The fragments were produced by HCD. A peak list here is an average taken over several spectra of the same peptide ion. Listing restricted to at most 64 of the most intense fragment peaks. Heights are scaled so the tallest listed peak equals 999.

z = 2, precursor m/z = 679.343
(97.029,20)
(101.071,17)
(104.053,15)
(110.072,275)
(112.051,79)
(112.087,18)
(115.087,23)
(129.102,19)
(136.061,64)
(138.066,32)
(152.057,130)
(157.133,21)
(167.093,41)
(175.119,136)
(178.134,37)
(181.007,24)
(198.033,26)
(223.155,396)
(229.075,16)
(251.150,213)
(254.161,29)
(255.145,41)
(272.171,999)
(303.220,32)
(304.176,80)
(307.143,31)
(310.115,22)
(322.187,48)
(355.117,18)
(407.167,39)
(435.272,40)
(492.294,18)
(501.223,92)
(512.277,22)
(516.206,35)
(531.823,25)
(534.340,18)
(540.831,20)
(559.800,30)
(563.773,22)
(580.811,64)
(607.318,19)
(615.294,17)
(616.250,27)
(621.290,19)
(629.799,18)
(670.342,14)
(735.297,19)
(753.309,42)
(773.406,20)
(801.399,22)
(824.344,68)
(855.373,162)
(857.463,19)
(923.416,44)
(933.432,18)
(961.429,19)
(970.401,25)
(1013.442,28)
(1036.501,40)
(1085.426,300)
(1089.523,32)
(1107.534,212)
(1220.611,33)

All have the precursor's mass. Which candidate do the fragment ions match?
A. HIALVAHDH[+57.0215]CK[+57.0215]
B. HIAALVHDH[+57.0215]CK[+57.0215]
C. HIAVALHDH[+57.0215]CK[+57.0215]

Option A.

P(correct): 98%
Fragment ions: a2 = 223.155; immonium H = 110.072; b2 = 251.150; y9 = 1107.534; y3 = 501.223; b3-18 = 304.176; y6 = 824.344; b3 = 322.187; y7 = 923.416; y5 = 753.309; y8 = 1036.501; b4 = 435.272; y10 = 1220.611; y9-18 = 1089.523; y2 = 307.143; y4 = 616.250; b8 = 857.463; y5-18 = 735.297; b5 = 534.340; prec-18(2+) = 670.342